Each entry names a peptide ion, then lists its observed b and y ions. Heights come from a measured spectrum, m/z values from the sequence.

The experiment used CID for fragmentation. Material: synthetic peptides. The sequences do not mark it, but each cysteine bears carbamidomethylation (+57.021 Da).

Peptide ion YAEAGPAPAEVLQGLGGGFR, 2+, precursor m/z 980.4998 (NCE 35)
(322.1874) 0.009 "y2+"
(364.1503) 0.021 "b3+"
(379.2088) 0.020 "y3+"
(435.1874) 0.032 "b4+"
(436.2303) 0.065 "y4+"
(492.2089) 0.037 "b5+"
(493.2518) 0.270 "y5+"
(502.2878) 0.001 "y10++"
(589.2617) 0.023 "b6+"
(602.3276) 0.001 "y12++"
(606.3358) 0.050 "y6+"
(650.8541) 0.187 "y13++"
(660.2988) 0.163 "b7+"
(663.3573) 0.354 "y7+"
(686.3726) 0.017 "y14++"
(734.8990) 0.113 "y15++"
(757.3515) 0.013 "b8+"
(763.4097) 0.467 "y16++"
(791.4158) 0.212 "y8+"
(798.9283) 0.383 "y17++"
(828.3887) 0.061 "b9+"
(863.4496) 0.238 "y18++"
(898.9681) 0.023 "y19++"
(904.4999) 0.264 "y9+"
(957.4312) 0.060 "b10+"
(1003.5684) 0.148 "y10+"
(1056.4996) 0.097 "b11+"
(1132.6110) 0.142 "y11+"
(1169.5837) 0.090 "b12+"
(1203.6481) 0.031 "y12+"
(1297.6423) 0.124 "b13+"
(1300.7008) 1.000 "y13+"
(1354.6637) 0.019 "b14+"
(1371.7379) 0.042 "y14+"
(1467.7478) 0.144 "b15+"
(1468.7906) 0.479 "y15+"
(1524.7693) 0.034 "b16+"
(1525.8121) 0.240 "y16+"
(1581.7908) 0.010 "b17+"
(1596.8492) 0.029 "y17+"
(1638.8123) 0.005 "b18+"
(1725.8918) 0.002 "y18+"
(1785.8806) 0.022 "b19+"

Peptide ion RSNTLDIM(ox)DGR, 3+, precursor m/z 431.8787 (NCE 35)
(174.0873) 0.005 "y3++"
(175.1190) 0.141 "y1+"
(179.5953) 0.007 "b3++"
(230.1192) 0.055 "b4++"
(232.1404) 0.097 "y2+"
(244.1404) 0.076 "b2+"
(247.6050) 0.145 "y4++"
(286.6612) 0.319 "b5++"
(304.1471) 0.618 "y5++"
(344.1747) 0.258 "b6++"
(347.1674) 0.628 "y3+"
(358.1833) 0.099 "b3+"
(361.6605) 0.457 "y6++"
(400.7167) 0.792 "b7++"
(418.2025) 0.115 "y7++"
(459.2310) 0.570 "b4+"
(468.7264) 0.028 "y8++"
(474.2344) 0.590 "b8++"
(494.2028) 1.000 "y4+"
(560.2586) 0.111 "b10++"
(569.2639) 0.019 "y10++"
(572.3151) 0.291 "b5+"
(607.2868) 0.240 "y5+"
(687.3420) 0.630 "b6+"
(722.3138) 0.749 "y6+"
(800.4261) 0.101 "b7+"
(835.3978) 0.015 "y7+"
(936.4455) 0.001 "y8+"

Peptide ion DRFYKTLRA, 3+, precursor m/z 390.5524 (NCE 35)
(123.5817) 0.001 "y2++"
(136.5713) 0.047 "b2++"
(210.1055) 0.001 "b3++"
(291.6372) 0.001 "b4++"
(355.6847) 0.055 "b5++"
(419.2037) 0.184 "b3+"
(449.7609) 0.037 "y7++"
(460.2878) 1.000 "y4+"
(540.8011) 0.009 "b8++"
(582.2671) 0.740 "b4+"
(588.3828) 0.089 "y5+"
(710.3621) 0.392 "b5+"
(751.4461) 0.002 "y6+"
(811.4097) 0.001 "b6+"
(898.5145) 0.001 "y7+"
(924.4938) 0.001 "b7+"

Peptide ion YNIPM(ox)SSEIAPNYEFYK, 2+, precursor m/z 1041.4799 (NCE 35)
(310.1761) 0.014 "y2+"
(391.1976) 0.012 "b3+"
(457.2445) 0.026 "y3+"
(516.2453) 0.003 "y8++"
(586.2871) 0.042 "y4+"
(635.2858) 0.012 "b5+"
(637.3086) 0.003 "y10++"
(722.3178) 0.011 "b6+"
(724.3406) 0.011 "y12++"
(749.3505) 0.022 "y5+"
(809.3498) 0.030 "b7+"
(846.3847) 1.000 "y14++"
(863.3934) 0.021 "y6+"
(902.9268) 0.168 "y15++"
(938.3924) 0.052 "b8+"
(959.9482) 0.021 "y16++"
(960.4462) 0.521 "y7+"
(1031.4833) 0.400 "y8+"
(1051.4764) 0.043 "b9+"
(1122.5135) 0.184 "b10+"
(1144.5674) 0.088 "y9+"
(1219.5664) 0.008 "b11+"
(1273.6100) 0.069 "y10+"
(1333.6093) 0.010 "b12+"
(1360.6420) 0.035 "y11+"
(1447.6740) 0.055 "y12+"
(1496.6726) 0.030 "b13+"
(1594.7094) 0.006 "y13+"
(1625.7152) 0.019 "b14+"
(1691.7622) 0.144 "y14+"
(1772.7836) 0.017 "b15+"
(1804.8462) 0.003 "y15+"
(1935.8469) 0.012 "b16+"

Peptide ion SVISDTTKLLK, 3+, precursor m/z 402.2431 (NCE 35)
(147.1128) 0.001 "y1+"
(187.1077) 0.104 "b2+"
(187.1441) 0.104 "y3++"
(260.1969) 0.001 "y2+"
(300.1918) 0.007 "b3+"
(352.2393) 0.005 "y6++"
(373.2809) 0.003 "y3+"
(387.2238) 0.004 "b4+"
(409.7527) 0.004 "y7++"
(416.7242) 0.001 "b8++"
(453.2687) 0.048 "y8++"
(473.2662) 0.001 "b9++"
(501.3759) 0.011 "y4+"
(502.2508) 0.003 "b5+"
(509.8108) 1.000 "y9++"
(559.3450) 0.003 "y10++"
(602.4236) 0.001 "y5+"
(603.2985) 0.001 "b6+"
(703.4713) 0.001 "y6+"
(704.3461) 0.001 "b7+"
(818.4982) 0.001 "y7+"
(832.4411) 0.001 "b8+"
(905.5302) 0.001 "y8+"
(945.5251) 0.001 "b9+"
(1018.6143) 0.001 "y9+"

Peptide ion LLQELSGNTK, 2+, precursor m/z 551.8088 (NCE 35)
(227.1754) 0.241 "b2+"
(248.1605) 0.069 "y2+"
(310.1741) 0.036 "y6++"
(355.2340) 0.193 "b3+"
(362.2034) 0.073 "y3+"
(374.6954) 0.001 "y7++"
(419.2249) 0.534 "y4+"
(438.7247) 1.000 "y8++"
(484.2766) 0.209 "b4+"
(495.2667) 0.162 "y9++"
(506.2569) 0.879 "y5+"
(597.3607) 0.338 "b5+"
(619.3409) 0.421 "y6+"
(684.3926) 0.259 "b6+"
(741.4141) 0.037 "b7+"
(748.3835) 0.753 "y7+"
(855.4570) 0.053 "b8+"
(876.4421) 1.000 "y8+"
(956.5048) 0.061 "b9+"
(989.5262) 0.047 "y9+"

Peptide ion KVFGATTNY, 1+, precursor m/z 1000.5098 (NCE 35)
(296.1241) 0.018 "y2+"
(375.2391) 0.059 "b3+"
(397.1718) 0.034 "y3+"
(432.2605) 0.049 "b4+"
(498.2195) 0.037 "y4+"
(503.2976) 0.353 "b5+"
(569.2566) 0.038 "y5+"
(604.3453) 0.304 "b6+"
(626.2780) 0.069 "y6+"
(705.3930) 0.540 "b7+"
(773.3464) 0.584 "y7+"
(819.4359) 1.000 "b8+"
(872.4149) 0.128 "y8+"

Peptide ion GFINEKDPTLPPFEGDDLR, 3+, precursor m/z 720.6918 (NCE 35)
(205.0972) 0.001 "b2+"
(288.1428) 0.079 "y5++"
(288.2030) 0.079 "y2+"
(318.1812) 0.004 "b3+"
(345.1845) 0.001 "b6++"
(352.6641) 0.001 "y6++"
(403.2299) 0.006 "y3+"
(432.2242) 0.005 "b4+"
(451.2243) 0.001 "b8++"
(474.7247) 0.013 "y8++"
(501.7482) 0.012 "b9++"
(518.2569) 0.004 "y4+"
(523.2511) 1.000 "y9++"
(558.2902) 0.053 "b10++"
(561.2667) 0.014 "b5+"
(575.2784) 0.022 "y5+"
(579.7931) 0.034 "y10++"
(606.8166) 0.072 "b11++"
(630.3170) 0.005 "y11++"
(655.3430) 0.011 "b12++"
(678.8433) 0.022 "y12++"
(689.3617) 0.027 "b6+"
(704.3210) 0.032 "y6+"
(728.8772) 0.005 "b13++"
(736.3568) 0.009 "y13++"
(793.3985) 0.026 "b14++"
(800.4043) 0.040 "y14++"
(804.3887) 0.011 "b7+"
(821.9092) 0.006 "b15++"
(851.3893) 0.009 "y7+"
(864.9256) 0.020 "y15++"
(879.4227) 0.008 "b16++"
(901.4414) 0.006 "b8+"
(921.9471) 0.063 "y16++"
(936.9362) 0.033 "b17++"
(948.4421) 0.066 "y8+"
(978.4891) 0.019 "y17++"
(993.4782) 0.012 "b18++"
(1002.4891) 0.034 "b9+"
(1045.4949) 0.159 "y9+"
(1115.5731) 0.519 "b10+"
(1158.5790) 0.004 "y10+"
(1212.6259) 0.001 "b11+"
(1259.6266) 0.001 "y11+"
(1456.7471) 0.001 "b13+"

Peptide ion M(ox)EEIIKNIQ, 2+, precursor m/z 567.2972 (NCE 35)
(260.1605) 0.033 "y2+"
(277.0853) 0.117 "b2+"
(308.1949) 0.004 "y5++"
(374.2034) 0.025 "y3+"
(380.6991) 0.019 "b6++"
(406.1279) 0.209 "b3+"
(429.2582) 0.013 "y7++"
(437.7206) 0.066 "b7++"
(494.2626) 0.414 "b8++"
(502.2984) 0.533 "y4+"
(519.2119) 0.454 "b4+"
(615.3824) 0.270 "y5+"
(632.2960) 1.000 "b5+"
(728.4665) 0.136 "y6+"
(760.3909) 0.082 "b6+"
(857.5091) 0.118 "y7+"
(874.4339) 0.186 "b7+"
(986.5517) 0.120 "y8+"
(987.5179) 0.678 "b8+"

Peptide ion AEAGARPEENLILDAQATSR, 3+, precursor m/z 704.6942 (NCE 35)
(201.0870) 0.001 "b2+"
(262.1510) 0.091 "y2+"
(272.1241) 0.015 "b3+"
(278.6455) 0.003 "b6++"
(281.6508) 0.006 "y5++"
(317.1694) 0.009 "y6++"
(327.1719) 0.005 "b7++"
(329.1456) 0.025 "b4+"
(363.1987) 0.115 "y3+"
(400.1827) 0.010 "b5+"
(431.2249) 0.037 "y8++"
(434.2358) 0.208 "y4+"
(456.2145) 0.027 "b9++"
(487.7669) 0.110 "y9++"
(513.2360) 0.048 "b10++"
(544.3090) 0.039 "y10++"
(556.2838) 0.139 "b6+"
(562.2944) 0.225 "y5+"
(569.7780) 0.540 "b11++"
(601.3304) 0.026 "y11++"
(626.3200) 1.000 "b12++"
(633.3315) 0.177 "y6+"
(653.3365) 0.018 "b7+"
(665.8517) 0.052 "y12++"
(682.8621) 0.792 "b13++"
(730.3730) 0.032 "y13++"
(748.3584) 0.491 "y7+"
(775.8941) 0.313 "b15++"
(778.8994) 0.024 "y14++"
(782.3792) 0.021 "b8+"
(856.9500) 0.011 "y15++"
(861.4424) 0.686 "y8+"
(911.4218) 0.043 "b9+"
(925.9658) 0.424 "b18++"
(969.4818) 0.064 "b19++"
(974.5266) 0.141 "y9+"
(1021.0191) 0.010 "y19++"
(1025.4647) 0.019 "b10+"
(1087.6106) 0.004 "y10+"
(1138.5487) 0.089 "b11+"
(1201.6536) 0.001 "y11+"
(1251.6328) 0.069 "b12+"
(1330.6962) 0.002 "y12+"
(1364.7168) 0.008 "b13+"
(1479.7438) 0.001 "b14+"

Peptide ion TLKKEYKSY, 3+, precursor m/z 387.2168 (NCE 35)
(182.0812) 0.097 "y1+"
(215.1390) 0.146 "b2+"
(236.1681) 0.006 "b4++"
(269.1132) 0.078 "y2+"
(280.6394) 0.022 "y4++"
(300.6894) 0.125 "b5++"
(343.2340) 0.062 "b3+"
(345.1607) 0.004 "y5++"
(397.2082) 0.048 "y3+"
(409.2082) 0.069 "y6++"
(446.2686) 0.382 "b7++"
(471.3289) 0.122 "b4+"
(473.2556) 1.000 "y7++"
(489.7846) 0.311 "b8++"
(529.7977) 0.436 "y8++"
(560.2715) 0.104 "y4+"
(600.3715) 0.031 "b5+"
(689.3141) 0.035 "y5+"
(763.4349) 0.016 "b6+"
(817.4091) 0.082 "y6+"
(891.5298) 0.005 "b7+"